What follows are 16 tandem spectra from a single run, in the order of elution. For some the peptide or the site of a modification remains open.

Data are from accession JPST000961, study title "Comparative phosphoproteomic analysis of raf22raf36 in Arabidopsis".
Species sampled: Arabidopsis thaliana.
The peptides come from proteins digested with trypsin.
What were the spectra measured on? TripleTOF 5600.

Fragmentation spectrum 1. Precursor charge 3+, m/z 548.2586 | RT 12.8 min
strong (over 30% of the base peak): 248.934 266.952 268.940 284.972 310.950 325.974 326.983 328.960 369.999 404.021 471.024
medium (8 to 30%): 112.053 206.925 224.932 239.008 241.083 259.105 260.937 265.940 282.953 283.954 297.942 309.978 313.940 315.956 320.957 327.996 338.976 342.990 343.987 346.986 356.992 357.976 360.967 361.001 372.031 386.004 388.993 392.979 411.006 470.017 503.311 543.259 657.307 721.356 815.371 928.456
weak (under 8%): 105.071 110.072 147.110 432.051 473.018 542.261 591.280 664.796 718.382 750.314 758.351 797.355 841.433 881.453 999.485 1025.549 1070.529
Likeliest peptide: NSIEEAALGTNSHGDK
How sure: probable
Calculated monoisotopic mass: 1641.7594 Da; Explained intensity: 9%; Backbone bonds with an ion: 9 of 15; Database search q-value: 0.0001; Observed mass: 1641.754 Da
Marked peaks:
  110.072 imm H
  147.110 y1
  542.261 precursor-H2O³⁺
  543.259 y5
  591.280 y12-H2O²⁺
  657.307 y6
  721.356 y14²⁺
  758.351 y7
  797.355 y8-H2O
  815.371 y8
  928.456 y9
  999.485 y10
  1070.529 y11

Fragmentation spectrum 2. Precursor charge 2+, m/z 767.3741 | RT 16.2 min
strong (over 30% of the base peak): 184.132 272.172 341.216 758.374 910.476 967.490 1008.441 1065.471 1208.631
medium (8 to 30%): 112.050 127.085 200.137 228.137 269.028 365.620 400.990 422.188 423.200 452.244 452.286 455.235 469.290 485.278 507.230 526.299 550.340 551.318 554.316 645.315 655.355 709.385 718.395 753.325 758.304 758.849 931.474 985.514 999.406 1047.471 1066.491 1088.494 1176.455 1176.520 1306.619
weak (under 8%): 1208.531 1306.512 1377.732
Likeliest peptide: QVLQGPSATVNS[Phospho]PR
How sure: confident
Calculated monoisotopic mass: 1532.7348 Da; Explained intensity: 66%; Backbone bonds with an ion: 6 of 13; Observed mass: 1532.734 Da
Marked peaks:
  200.137 a2
  228.137 b2
  272.172 y2
  341.216 b3
  452.244 b4-NH3
  455.235 y4-H3PO4
  526.299 b5
  655.355 y6-H3PO4
  718.395 precursor-H3PO4²⁺
  753.325 y6
  758.374 precursor-H2O²⁺
  758.849 precursor-NH3²⁺
  910.476 y9-H3PO4
  967.490 y10-H3PO4
  1008.441 y9
  1047.471 y10-H2O
  1065.471 y10
  1176.520 y11-NH3
  1208.631 y12-H3PO4
  1306.619 y12

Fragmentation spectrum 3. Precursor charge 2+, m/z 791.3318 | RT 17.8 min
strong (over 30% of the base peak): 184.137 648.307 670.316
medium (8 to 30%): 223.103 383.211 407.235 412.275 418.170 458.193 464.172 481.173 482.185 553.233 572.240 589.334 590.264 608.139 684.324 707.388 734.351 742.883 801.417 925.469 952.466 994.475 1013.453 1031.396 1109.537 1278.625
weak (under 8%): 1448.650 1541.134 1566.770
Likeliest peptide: not identified
Observed mass: 1580.649 Da

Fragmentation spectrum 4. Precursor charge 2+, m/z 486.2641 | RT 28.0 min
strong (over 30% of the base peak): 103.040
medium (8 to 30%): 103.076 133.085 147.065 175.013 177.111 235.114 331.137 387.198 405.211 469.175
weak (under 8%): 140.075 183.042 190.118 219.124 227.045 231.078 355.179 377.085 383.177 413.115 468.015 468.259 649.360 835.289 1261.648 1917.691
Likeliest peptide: [Gln->pyro-Glu]-QSRIVTER
How sure: possible
Observed mass: 970.514 Da
Marked peaks:
  355.179 b3
  387.198 y3-H2O
  405.211 y3
  468.259 b4

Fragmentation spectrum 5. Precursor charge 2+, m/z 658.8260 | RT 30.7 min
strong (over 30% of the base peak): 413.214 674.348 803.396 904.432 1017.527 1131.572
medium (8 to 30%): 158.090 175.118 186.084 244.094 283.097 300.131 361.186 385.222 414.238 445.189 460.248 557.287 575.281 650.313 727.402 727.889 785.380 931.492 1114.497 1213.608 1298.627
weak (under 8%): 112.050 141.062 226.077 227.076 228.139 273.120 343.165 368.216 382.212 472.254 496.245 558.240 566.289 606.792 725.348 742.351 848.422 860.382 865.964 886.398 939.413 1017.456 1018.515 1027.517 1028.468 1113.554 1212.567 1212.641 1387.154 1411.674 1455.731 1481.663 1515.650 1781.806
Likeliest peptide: NANLTEVDVADR
How sure: confident
Calculated monoisotopic mass: 1315.6368 Da; Explained intensity: 68%; Backbone bonds with an ion: 10 of 11; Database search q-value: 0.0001; Observed mass: 1315.637 Da
Marked peaks:
  158.090 a2
  175.118 y1
  186.084 b2
  273.120 y2-NH3
  300.131 b3
  361.186 y3
  385.222 a4
  413.214 b4
  460.248 y4
  496.245 b5-H2O
  557.287 y10-H2O²⁺
  566.289 y10²⁺
  575.281 y5
  650.313 precursor-NH3²⁺
  674.348 y6
  725.348 b7-NH3
  785.380 y7-H2O
  803.396 y7
  904.432 y8
  1017.527 y9
  1027.517 b10
  1113.554 y10-H2O
  1131.572 y10

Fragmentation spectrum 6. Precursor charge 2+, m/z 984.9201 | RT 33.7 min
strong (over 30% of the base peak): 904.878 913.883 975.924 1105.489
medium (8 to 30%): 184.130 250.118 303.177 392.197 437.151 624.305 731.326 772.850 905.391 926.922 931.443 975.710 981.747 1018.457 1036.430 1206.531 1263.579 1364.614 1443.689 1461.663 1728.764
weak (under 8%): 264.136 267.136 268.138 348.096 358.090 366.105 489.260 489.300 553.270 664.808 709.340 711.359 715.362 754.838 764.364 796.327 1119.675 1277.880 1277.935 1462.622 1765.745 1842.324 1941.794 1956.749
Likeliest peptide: AAPST[Phospho]PTGTSSGYSASSGFR
How sure: probable
Calculated monoisotopic mass: 1967.8262 Da; Explained intensity: 60%; Backbone bonds with an ion: 10 of 19; Observed mass: 1967.826 Da
Marked peaks:
  348.096 internal-PST[Phospho]-H2O
  366.105 internal-PST[Phospho]
  553.270 y5
  624.305 y6
  731.326 y15²⁺
  772.850 y16-H3PO4²⁺
  904.878 y18-H2O²⁺
  913.883 y18²⁺
  931.443 y9
  975.924 precursor-H2O²⁺
  1018.457 y10
  1105.489 y11
  1206.531 y12
  1263.579 y13
  1364.614 y14
  1461.663 y15
  1728.764 y18-H3PO4

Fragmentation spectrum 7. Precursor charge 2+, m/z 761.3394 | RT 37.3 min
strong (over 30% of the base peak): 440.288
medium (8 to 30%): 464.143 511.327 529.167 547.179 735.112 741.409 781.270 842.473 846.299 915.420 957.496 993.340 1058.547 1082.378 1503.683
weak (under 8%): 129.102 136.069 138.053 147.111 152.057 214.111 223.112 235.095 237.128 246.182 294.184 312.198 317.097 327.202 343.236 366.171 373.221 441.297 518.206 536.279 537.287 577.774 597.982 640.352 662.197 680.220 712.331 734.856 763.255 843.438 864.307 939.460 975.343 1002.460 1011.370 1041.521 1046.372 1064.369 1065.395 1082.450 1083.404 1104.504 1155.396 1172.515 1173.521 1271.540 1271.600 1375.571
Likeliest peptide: AFSDM[Oxidation]S[Phospho]LYAVPPK
How sure: possible
Competing matches: AFS[Phospho]DM[Oxidation]SLYAVPPK - unlikely; AFSDM[Oxidation]SLY[Phospho]AVPPK - unlikely
The fragments leave the site open.
Observed mass: 1520.664 Da
Marked peaks for the first candidate:
  129.102 y1-H2O
  147.111 y1
  294.184 internal-VPP
  440.288 y4
  511.327 y5
  993.340 b8-H2O
  1011.370 b8
  1064.369 b9-H2O
  1082.378 b9
  1375.571 b12

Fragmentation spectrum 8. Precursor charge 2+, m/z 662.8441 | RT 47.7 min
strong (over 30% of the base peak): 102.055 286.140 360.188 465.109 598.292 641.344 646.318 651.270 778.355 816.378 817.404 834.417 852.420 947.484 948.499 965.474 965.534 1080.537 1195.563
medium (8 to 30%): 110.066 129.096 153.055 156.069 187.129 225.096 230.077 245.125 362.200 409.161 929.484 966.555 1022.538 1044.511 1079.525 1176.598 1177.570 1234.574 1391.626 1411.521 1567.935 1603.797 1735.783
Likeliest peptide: none found
Observed mass: 1323.674 Da

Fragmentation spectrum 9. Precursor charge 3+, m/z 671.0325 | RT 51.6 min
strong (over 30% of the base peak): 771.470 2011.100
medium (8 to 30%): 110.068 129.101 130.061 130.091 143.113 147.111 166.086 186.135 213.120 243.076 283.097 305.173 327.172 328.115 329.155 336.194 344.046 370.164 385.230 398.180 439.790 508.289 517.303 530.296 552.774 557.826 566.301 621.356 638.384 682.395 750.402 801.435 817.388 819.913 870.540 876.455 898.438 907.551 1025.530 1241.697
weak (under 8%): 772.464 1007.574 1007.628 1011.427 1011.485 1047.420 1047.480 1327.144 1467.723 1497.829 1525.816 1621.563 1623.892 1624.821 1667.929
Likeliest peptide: KNS[Phospho]LRVPEHVVQNGIIK
How sure: probable
Calculated monoisotopic mass: 2010.0776 Da; Explained intensity: 23%; Backbone bonds with an ion: 6 of 16; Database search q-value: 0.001; Observed mass: 2010.076 Da
Marked peaks:
  129.101 y1-H2O
  147.111 y1
  621.356 b11-H3PO4²⁺
  638.384 precursor-H3PO4³⁺
  771.470 y7
  819.913 b14²⁺
  870.540 y8
  876.455 b15²⁺
  1241.697 b11-H3PO4
  1467.723 b12

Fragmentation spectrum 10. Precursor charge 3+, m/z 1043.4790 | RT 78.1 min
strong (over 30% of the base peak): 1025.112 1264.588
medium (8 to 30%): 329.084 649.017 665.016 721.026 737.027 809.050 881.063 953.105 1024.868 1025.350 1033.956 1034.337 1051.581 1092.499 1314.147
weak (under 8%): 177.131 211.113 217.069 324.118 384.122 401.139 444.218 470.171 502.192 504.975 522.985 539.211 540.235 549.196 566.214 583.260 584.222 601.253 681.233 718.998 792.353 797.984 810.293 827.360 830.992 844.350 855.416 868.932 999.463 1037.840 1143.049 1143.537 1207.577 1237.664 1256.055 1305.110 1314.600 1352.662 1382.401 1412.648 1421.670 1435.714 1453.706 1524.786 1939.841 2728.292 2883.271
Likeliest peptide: NGDNTVNETVSEDQTATDGEPLHDVETIK
How sure: probable
Calculated monoisotopic mass: 3127.4065 Da; Explained intensity: 27%; Backbone bonds with an ion: 12 of 28; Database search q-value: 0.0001; Observed mass: 3127.415 Da
Marked peaks:
  384.122 b4-NH3
  401.139 b4
  502.192 b5
  584.222 b6-NH3
  601.253 b6
  844.350 b8
  868.932 y16-NH3²⁺
  999.463 y18²⁺
  1051.581 y9
  1092.499 y20²⁺
  1143.049 y21²⁺
  1207.577 y22²⁺
  1237.664 y11
  1256.055 y23-NH3²⁺
  1264.588 y23²⁺
  1305.110 y24-H2O²⁺
  1352.662 y12
  1412.648 y26-H2O²⁺
  1421.670 y26²⁺
  1435.714 y13-H2O
  1453.706 y13
  2728.292 y25

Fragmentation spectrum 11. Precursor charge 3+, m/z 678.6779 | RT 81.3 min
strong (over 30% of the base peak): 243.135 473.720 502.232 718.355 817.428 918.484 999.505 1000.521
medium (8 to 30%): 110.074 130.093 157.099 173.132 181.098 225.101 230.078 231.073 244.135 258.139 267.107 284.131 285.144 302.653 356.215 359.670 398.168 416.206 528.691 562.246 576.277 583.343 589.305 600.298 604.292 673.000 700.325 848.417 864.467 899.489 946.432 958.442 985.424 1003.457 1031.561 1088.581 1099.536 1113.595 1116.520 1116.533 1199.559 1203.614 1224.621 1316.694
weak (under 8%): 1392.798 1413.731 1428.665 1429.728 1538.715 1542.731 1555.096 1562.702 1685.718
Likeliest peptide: SHIEHNLDGLTVEEALEK
How sure: confident
Calculated monoisotopic mass: 2033.0065 Da; Explained intensity: 54%; Backbone bonds with an ion: 9 of 17; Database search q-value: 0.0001; Observed mass: 2033.012 Da
Marked peaks:
  110.074 imm H
  225.101 b2
  243.135 internal-IE
  267.107 internal-EH
  359.670 b6²⁺
  416.206 b7²⁺
  473.720 b8²⁺
  502.232 b9²⁺
  600.298 b11-H2O²⁺
  604.292 b5
  673.000 precursor-NH3³⁺
  700.325 b6-H2O
  718.355 y6
  817.428 y7
  918.484 y8
  946.432 b8
  1003.457 b9
  1031.561 y9
  1088.581 y10
  1099.536 b10-NH3
  1116.533 b10
  1199.559 b11-H2O
  1203.614 y11
  1316.694 y12
  1413.731 y13-NH3
  1428.665 b13-NH3

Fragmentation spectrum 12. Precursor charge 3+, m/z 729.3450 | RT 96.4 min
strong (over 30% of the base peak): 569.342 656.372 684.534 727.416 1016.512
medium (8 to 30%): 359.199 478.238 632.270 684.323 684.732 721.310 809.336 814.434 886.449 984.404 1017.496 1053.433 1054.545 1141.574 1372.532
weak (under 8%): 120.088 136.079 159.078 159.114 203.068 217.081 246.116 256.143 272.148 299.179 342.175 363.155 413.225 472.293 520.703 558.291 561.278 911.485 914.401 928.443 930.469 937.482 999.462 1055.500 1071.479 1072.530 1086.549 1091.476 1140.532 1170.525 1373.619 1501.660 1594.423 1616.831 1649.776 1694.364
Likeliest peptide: TSS[Phospho]FRDPLSVSDSASPIPSR
How sure: possible
Competing matches: T[Phospho]SSFRDPLSVSDSASPIPSR - unlikely; TS[Phospho]SFRDPLSVSDSASPIPSR - unlikely
The fragments leave the site open.
Observed mass: 2185.013 Da
Marked peaks for the first candidate:
  159.078 internal-SA
  203.068 internal-SD
  342.175 y3-NH3
  359.199 y3
  472.293 y4
  558.291 y11²⁺
  561.278 b5-H3PO4
  569.342 y5
  656.372 y6
  721.310 b13-H2O²⁺
  727.416 y7
  809.336 b15²⁺
  814.434 y8
  886.449 b8-H3PO4
  914.401 b17²⁺
  984.404 b8
  999.462 y18²⁺
  1016.512 y10
  1053.433 b9-H2O
  1072.530 b10-H3PO4
  1170.525 b10

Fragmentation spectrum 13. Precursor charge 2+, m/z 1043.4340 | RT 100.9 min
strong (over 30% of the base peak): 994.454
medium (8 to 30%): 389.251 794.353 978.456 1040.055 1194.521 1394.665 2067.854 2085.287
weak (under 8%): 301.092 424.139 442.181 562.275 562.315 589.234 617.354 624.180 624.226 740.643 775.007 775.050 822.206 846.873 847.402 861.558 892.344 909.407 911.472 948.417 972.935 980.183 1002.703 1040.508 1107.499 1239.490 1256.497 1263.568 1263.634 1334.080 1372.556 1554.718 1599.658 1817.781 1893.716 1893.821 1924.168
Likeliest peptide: AVGS[Phospho]HC[Carbamidomethyl]SLSEMDDLDLTR
How sure: probable
Competing matches: AVGSHC[Carbamidomethyl]S[Phospho]LSEMDDLDLTR - unlikely
The fragments leave the site open.
Calculated monoisotopic mass: 2084.8544 Da; Explained intensity: 55%; Backbone bonds with an ion: 7 of 17; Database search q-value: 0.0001; Observed mass: 2084.853 Da
Marked peaks for the first candidate:
  389.251 y3
  617.354 y5
  794.353 b8-H3PO4
  847.402 y7
  892.344 b8
  909.407 y16-H3PO4²⁺
  978.456 y8
  994.454 precursor-H3PO4²⁺
  1107.499 y9
  1194.521 y10
  1256.497 b12-H3PO4
  1394.665 y12
  1599.658 b15-H3PO4
  1817.781 y16-H3PO4
  1893.716 b17-H2O

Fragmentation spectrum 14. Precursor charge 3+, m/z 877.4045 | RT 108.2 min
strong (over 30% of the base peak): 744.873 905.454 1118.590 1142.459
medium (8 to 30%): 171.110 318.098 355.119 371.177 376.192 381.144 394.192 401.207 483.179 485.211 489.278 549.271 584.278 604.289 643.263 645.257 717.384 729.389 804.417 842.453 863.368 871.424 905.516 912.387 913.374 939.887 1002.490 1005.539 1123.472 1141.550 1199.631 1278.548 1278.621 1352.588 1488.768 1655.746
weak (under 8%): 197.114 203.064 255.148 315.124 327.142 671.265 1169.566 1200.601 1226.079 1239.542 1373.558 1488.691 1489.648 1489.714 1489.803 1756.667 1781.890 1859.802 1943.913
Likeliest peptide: DNPGC[Carbamidomethyl]VQQDQPLC[Carbamidomethyl]NVTSLDLSNR
How sure: probable
Calculated monoisotopic mass: 2629.1861 Da; Explained intensity: 41%; Backbone bonds with an ion: 9 of 22; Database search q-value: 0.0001; Observed mass: 2629.192 Da
Marked peaks:
  371.177 internal-PLC[Carbamidomethyl]
  376.192 y3
  489.278 y4
  643.263 b6
  717.384 y6
  744.873 y13²⁺
  804.417 y7
  905.454 y8
  1118.590 y10
  1142.459 b10
  1278.621 y11
  1352.588 b12
  1488.768 y13

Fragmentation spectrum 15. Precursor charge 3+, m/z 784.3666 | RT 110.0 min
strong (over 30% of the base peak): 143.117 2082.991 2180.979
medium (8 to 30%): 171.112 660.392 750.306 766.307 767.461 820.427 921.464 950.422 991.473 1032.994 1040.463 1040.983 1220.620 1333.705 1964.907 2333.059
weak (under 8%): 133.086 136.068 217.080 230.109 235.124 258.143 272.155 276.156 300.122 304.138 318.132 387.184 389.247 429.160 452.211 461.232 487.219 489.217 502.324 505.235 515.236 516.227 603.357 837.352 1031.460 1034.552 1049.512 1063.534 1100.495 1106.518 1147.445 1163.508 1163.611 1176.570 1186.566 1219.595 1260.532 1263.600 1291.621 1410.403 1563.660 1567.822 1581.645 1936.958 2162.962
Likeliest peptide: AVTDTES[Phospho]PHLGEITC[Carbamidomethyl]GTLLEK
How sure: probable
Competing matches: AVTDT[Phospho]ESPHLGEITC[Carbamidomethyl]GTLLEK - unlikely
The fragments leave the site open.
Calculated monoisotopic mass: 2350.0764 Da; Explained intensity: 64%; Backbone bonds with an ion: 14 of 20; Observed mass: 2350.078 Da
Marked peaks for the first candidate:
  143.117 a2
  171.112 b2
  217.080 internal-TD
  258.143 y2-H2O
  276.156 y2
  318.132 internal-TDT
  387.184 b4
  389.247 y3
  461.232 y8²⁺
  502.324 y4
  660.392 y6
  820.427 y7
  837.352 b15-H2O²⁺
  921.464 y8
  991.473 y18-H3PO4²⁺
  1031.460 y18-H2O²⁺
  1034.552 y9
  1040.463 y18²⁺
  1163.611 y10
  1220.620 y11
  1333.705 y12
  1567.822 y14
  1964.907 y17
  2082.991 y19-H3PO4
  2162.962 y19-H2O
  2180.979 y19

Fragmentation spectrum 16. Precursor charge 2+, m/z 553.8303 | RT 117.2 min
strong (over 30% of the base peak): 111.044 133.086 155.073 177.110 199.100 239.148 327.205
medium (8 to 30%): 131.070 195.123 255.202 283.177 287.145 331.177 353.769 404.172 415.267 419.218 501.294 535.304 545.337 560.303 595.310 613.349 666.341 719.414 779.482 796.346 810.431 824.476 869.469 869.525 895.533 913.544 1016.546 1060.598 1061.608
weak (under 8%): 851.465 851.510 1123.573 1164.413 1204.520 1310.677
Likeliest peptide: unknown
Observed mass: 1105.646 Da